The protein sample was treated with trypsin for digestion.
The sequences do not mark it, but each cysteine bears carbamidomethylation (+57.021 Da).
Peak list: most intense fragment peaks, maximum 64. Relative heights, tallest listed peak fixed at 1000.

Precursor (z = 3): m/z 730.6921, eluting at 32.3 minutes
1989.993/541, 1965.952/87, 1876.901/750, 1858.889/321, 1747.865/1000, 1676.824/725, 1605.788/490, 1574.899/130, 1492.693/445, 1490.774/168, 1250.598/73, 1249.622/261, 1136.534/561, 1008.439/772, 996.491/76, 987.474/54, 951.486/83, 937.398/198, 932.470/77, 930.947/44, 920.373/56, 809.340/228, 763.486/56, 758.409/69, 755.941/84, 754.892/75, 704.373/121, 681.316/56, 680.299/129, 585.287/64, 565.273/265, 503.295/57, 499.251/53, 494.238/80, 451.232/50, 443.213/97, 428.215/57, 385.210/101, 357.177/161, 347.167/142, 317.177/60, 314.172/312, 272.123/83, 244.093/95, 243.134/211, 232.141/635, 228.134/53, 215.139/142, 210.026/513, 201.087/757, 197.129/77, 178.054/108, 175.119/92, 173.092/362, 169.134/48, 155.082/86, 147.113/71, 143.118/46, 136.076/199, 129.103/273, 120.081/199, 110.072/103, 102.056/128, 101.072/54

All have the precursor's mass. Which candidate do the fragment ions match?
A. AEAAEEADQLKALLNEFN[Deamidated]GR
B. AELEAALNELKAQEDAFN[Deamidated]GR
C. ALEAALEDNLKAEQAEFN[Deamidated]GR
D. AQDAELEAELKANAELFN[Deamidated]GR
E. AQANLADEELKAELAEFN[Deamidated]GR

AELEAALNELKAQEDAFN[Deamidated]GR, option B. Matched b and y ion counts: 7 for A, 21 for B, 8 for C, 4 for D and 4 for E.

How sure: 0.99
Peak annotations:
175.119 y1
232.141 y2
347.167 y3
494.238 y4
565.273 y5
680.299 y6
809.340 y7
937.398 y8
1008.439 y9
1136.534 y10
1249.622 y11
1492.693 y13
1605.788 y14
1676.824 y15
1747.865 y16
1876.901 y17
1989.993 y18
201.087 b2
314.172 b3
443.213 b4
585.287 b6
920.373 y8-17
681.316 y12-17^2
1858.889 y17-18
173.092 a2
215.139 int. EL-28
228.134 int. LN
243.134 int. EL
244.093 int. NE
272.123 int. EAA
357.177 int. LNE
385.210 int. LEAA
428.215 int. ALNE
101.072 imm. Q
102.056 imm. E
120.081 imm. F